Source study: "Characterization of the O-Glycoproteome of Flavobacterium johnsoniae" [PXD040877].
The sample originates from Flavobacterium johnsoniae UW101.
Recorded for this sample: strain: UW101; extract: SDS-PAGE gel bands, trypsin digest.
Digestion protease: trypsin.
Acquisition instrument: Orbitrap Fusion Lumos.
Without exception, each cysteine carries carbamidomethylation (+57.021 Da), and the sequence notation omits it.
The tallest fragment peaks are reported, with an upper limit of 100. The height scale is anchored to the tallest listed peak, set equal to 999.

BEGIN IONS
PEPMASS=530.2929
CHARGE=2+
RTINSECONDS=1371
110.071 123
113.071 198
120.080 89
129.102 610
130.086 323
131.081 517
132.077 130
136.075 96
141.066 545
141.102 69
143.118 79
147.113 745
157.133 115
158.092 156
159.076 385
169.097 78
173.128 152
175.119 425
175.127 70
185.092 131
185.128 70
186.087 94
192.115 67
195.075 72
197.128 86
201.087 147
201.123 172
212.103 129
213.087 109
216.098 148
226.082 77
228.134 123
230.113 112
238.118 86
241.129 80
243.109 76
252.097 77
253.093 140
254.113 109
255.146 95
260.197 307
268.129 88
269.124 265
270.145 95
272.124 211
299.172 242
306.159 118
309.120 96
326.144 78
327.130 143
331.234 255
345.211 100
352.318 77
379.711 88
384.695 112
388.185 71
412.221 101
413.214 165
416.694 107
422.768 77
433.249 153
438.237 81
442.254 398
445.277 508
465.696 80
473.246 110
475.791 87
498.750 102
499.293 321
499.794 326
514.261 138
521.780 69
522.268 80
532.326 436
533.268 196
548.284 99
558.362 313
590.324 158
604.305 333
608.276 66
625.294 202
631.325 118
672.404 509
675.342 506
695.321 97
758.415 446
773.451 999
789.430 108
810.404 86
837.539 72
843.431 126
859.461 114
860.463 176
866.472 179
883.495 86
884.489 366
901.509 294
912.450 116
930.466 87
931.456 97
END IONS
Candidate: GTQTNINALK (almost certain)
Mods: none
Molecular formula: C44H78N14O16
Monoisotopic mass: 1058.5720 Da
Mass error: -0.7 ppm
Bond coverage: 8 of 9
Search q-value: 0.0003
Organism: Flavobacterium johnsoniae
Observed mass: 1058.571 Da
Fragment annotation:
m/z 773.451: y7
m/z 147.113: y1
m/z 129.102: y1-H2O
m/z 141.066: b2-H2O
m/z 131.081: a2
m/z 672.404: y6
m/z 445.277: y4
m/z 442.254: y8-H2O++
m/z 159.076: b2
m/z 884.489: y8-NH3
m/z 130.086: y1-NH3
m/z 558.362: y5
m/z 260.197: y2
m/z 901.509: y8
m/z 269.124: b3-H2O
m/z 331.234: y3
m/z 299.172: int. INA
m/z 413.214: int. NINA
m/z 883.495: y8-H2O
m/z 388.185: b4
m/z 521.780: parent-NH3++